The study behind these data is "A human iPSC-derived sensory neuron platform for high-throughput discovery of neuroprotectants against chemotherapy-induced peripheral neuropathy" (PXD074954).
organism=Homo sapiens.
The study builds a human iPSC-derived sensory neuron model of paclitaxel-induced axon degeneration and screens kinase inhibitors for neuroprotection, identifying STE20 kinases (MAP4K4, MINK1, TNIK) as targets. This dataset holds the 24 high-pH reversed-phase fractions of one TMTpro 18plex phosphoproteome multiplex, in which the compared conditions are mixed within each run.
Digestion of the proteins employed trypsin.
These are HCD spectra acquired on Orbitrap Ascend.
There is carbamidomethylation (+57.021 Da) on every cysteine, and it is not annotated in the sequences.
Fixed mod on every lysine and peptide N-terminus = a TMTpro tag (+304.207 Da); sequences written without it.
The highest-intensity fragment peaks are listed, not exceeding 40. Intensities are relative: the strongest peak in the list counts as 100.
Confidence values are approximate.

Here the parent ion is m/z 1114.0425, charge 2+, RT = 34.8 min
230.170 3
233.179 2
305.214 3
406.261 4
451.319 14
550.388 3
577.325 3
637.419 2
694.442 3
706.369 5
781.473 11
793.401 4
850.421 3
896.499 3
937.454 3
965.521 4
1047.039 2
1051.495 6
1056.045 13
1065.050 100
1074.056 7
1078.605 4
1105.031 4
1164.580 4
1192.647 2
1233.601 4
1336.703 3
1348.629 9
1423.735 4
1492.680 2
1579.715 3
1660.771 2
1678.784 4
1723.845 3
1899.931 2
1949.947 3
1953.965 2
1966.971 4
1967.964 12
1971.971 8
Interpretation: TGNESGSNLS[Phospho]DSGSVK - confident, 99%
Mods: phosphorylation on S10 | Molecular formula: C75[13C]14H150N21[15N]4O38P | Matched intensity: 78% | From protein: CAP-Gly domain-containing linker protein 2 (CLIP2, Q9UDT6) | Residues: 198-213 | Species: Homo sapiens | Observed mass: 2226.070 Da
Annotation: {"305.214": "cleaved tag", "406.261": "b1+", "451.319": "y1+", "550.388": "y2+", "577.325": "b3+", "637.419": "y3+", "694.442": "y4+", "706.369": "b4+", "781.473": "y5+", "793.401": "b5+", "850.421": "b6+", "896.499": "y6+", "937.454": "b7+", "965.521": "y7-H3PO4+", "1051.495": "b8+", "1065.050": "parent-H3PO4++", "1078.605": "y8-H3PO4+", "1105.031": "parent-H2O++", "1164.580": "b9+", "1192.647": "y9-H3PO4+", "1233.601": "b10-H3PO4+", "1336.703": "y11-H3PO4+", "1348.629": "b11-H3PO4+", "1423.735": "y12-H3PO4+", "1492.680": "b13-H3PO4+", "1579.715": "b14-H3PO4+", "1678.784": "b15-H3PO4+", "1723.845": "y15-H3PO4+"}